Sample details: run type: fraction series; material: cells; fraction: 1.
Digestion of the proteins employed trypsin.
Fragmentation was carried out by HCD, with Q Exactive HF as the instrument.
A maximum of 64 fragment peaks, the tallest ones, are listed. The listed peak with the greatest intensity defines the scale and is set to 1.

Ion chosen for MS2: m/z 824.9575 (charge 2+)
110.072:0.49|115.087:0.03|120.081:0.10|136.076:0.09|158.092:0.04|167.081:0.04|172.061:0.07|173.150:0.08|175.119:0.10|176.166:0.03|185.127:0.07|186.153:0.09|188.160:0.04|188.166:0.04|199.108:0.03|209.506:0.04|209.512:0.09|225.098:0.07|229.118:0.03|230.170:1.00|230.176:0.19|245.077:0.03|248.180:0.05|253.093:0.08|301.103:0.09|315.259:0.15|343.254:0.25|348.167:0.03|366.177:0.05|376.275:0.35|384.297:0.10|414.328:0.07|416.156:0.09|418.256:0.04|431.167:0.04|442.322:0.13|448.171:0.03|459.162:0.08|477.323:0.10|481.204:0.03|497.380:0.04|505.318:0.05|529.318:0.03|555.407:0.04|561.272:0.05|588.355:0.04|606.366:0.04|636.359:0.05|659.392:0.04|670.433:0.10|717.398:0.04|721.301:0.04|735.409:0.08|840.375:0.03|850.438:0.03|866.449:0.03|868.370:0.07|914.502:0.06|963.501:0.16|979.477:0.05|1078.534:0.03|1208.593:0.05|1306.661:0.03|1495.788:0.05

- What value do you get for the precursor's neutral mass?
  With 1.00728 as the proton mass, (m/z − 1.00728) × 2 = 1647.900 Da.

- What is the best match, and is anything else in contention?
  [TMT6plex]-LVLDEDEETK[TMT6plex]
P(correct): 0.99

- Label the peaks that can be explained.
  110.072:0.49 [unknown]|115.087:0.03 [unknown]|120.081:0.10 [unknown]|136.076:0.09 [unknown]|158.092:0.04 [unknown]|167.081:0.04 [unknown]|172.061:0.07 [unknown]|173.150:0.08 [unknown]|175.119:0.10 [unknown]|176.166:0.03 [unknown]|185.127:0.07 [unknown]|186.153:0.09 [unknown]|188.160:0.04 [unknown]|188.166:0.04 [unknown]|199.108:0.03 [unknown]|209.506:0.04 [unknown]|209.512:0.09 [unknown]|225.098:0.07 [unknown]|229.118:0.03 [unknown]|230.170:1.00 [whole tag]|230.176:0.19 [unknown]|245.077:0.03 [unknown]|248.180:0.05 [unknown]|253.093:0.08 [unknown]|301.103:0.09 [unknown]|315.259:0.15 [a1]|343.254:0.25 [b1]|348.167:0.03 [unknown]|366.177:0.05 [unknown]|376.275:0.35 [y1]|384.297:0.10 [unknown]|414.328:0.07 [a2]|416.156:0.09 [unknown]|418.256:0.04 [unknown]|431.167:0.04 [unknown]|442.322:0.13 [b2]|448.171:0.03 [unknown]|459.162:0.08 [unknown]|477.323:0.10 [y2]|481.204:0.03 [unknown]|497.380:0.04 [unknown]|505.318:0.05 [unknown]|529.318:0.03 [unknown]|555.407:0.04 [b3]|561.272:0.05 [unknown]|588.355:0.04 [y3-H2O]|606.366:0.04 [y3]|636.359:0.05 [unknown]|659.392:0.04 [unknown]|670.433:0.10 [b4]|717.398:0.04 [y4-H2O]|721.301:0.04 [unknown]|735.409:0.08 [y4]|840.375:0.03 [unknown]|850.438:0.03 [y5]|866.449:0.03 [unknown]|868.370:0.07 [unknown]|914.502:0.06 [b6]|963.501:0.16 [unknown]|979.477:0.05 [y6]|1078.534:0.03 [unknown]|1208.593:0.05 [unknown]|1306.661:0.03 [y9]|1495.788:0.05 [unknown]

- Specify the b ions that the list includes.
  b1, b2, b3, b4 and b6.